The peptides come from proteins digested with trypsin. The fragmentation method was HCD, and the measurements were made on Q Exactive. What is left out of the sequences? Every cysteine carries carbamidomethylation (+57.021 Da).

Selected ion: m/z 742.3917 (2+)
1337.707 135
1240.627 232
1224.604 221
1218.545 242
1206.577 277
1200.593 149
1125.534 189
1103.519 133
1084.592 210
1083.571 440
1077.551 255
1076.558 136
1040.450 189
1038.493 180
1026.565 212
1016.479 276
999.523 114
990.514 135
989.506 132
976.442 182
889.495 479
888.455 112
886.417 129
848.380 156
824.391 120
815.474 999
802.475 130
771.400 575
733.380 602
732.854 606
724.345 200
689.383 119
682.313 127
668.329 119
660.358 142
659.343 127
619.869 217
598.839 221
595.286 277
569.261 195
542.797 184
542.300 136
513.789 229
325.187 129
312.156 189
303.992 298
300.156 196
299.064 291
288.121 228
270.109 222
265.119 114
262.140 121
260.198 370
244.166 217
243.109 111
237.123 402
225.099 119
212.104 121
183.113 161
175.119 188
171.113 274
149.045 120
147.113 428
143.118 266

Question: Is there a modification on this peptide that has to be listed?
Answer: None to report.

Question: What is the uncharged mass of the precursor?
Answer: Take the m/z, subtract 1.00728, multiply what remains by 2, and you get 1482.769 Da.

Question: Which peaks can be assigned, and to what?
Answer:
mz,ion
147.113,y1 +K
260.198,y2 +L
689.383,y6
802.475,y7 +L
889.495,y8 +S
1026.565,y9 +H
513.789,y9^2+
1083.571,y10 +G
542.300,y10^2+
598.839,y11^2+ +L
288.121,b3 +ASE
595.286,b6 +LGH
682.313,b7 +S
1038.493,b10 +LNE
1125.534,b11 +S
1224.604,b12 +V
270.109,b3-18
1206.577,b12-18
733.380,parent-18^2+
300.156,int ELG
542.797,y10^2+ 13C

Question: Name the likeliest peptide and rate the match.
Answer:
* ASELGHSLNESVLK, 99%